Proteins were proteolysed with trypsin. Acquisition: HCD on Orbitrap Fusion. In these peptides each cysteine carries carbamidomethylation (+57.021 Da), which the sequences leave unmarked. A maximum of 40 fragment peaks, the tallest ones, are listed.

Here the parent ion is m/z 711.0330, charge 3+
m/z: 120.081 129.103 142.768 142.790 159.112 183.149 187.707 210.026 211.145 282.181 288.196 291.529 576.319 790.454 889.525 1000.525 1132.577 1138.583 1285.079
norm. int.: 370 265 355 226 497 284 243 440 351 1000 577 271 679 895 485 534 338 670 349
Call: PLAPGSAAQTNSM(ox)VTLGCLVK
Probability: 0.55
Other contenders: PLAP(ox)GSAAQTNSMVTLGCLVK (0.30)
The doubt is over which residue is modified.
Annotated peaks, assuming the first: y1-H2O = 129.103, a2 = 183.149, b2 = 211.145, b3 = 282.181, y5 = 576.319, y7 = 790.454, y8 = 889.525